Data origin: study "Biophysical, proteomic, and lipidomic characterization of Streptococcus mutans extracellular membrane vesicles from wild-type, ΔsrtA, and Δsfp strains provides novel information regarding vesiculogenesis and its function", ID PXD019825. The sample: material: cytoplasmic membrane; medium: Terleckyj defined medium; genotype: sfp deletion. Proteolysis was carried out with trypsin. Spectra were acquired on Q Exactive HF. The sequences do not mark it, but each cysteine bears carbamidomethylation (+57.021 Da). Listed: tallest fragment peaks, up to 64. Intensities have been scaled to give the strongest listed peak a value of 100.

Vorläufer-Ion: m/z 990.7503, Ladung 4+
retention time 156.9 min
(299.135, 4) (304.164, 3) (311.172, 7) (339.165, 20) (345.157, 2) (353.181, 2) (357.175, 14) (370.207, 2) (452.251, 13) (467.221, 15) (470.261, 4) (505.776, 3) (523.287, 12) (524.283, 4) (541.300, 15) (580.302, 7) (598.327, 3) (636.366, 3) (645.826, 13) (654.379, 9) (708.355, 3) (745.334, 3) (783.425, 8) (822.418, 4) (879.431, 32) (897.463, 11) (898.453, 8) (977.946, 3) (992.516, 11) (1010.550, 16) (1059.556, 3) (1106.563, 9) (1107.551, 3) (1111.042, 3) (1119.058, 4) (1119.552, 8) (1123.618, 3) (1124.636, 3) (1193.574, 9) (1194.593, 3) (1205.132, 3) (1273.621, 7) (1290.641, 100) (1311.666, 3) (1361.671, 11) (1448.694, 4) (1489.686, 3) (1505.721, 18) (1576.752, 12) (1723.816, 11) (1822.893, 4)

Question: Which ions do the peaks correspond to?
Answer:
int PSN	299.135
y2	304.164
b3-H2O	339.165
b3	357.175
int LQQ	370.207
b4-H2O	452.251
y3	467.221
b4	470.261
b5-H2O	523.287
b5	541.300
y4	580.302
b6-H2O	636.366
y11++	645.826
b6	654.379
y5	708.355
b7	783.425
y6	822.418
y7	879.431
b8	897.463
y8	992.516
b9	1010.550
y9	1106.563
b10	1123.618
y10	1193.574
y11-NH3	1273.621
y11	1290.641
y12	1361.671
y13	1448.694
y14	1505.721
y15	1576.752
y16	1723.816
y17	1822.893

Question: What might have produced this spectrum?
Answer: EQVLALENILQQLSQDDTVVFAGSAPSNLGNQIYER
P(correct): 99%
Other possibilities: n/a

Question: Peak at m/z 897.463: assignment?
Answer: m/z: 897.463 | Ion: b8 | Description: the first 8 residues (EQVLALEN), charge 1+

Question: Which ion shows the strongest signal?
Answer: m/z 1290.641 = y11; the last 11 residues (PSNLGNQIYER), charge 1+.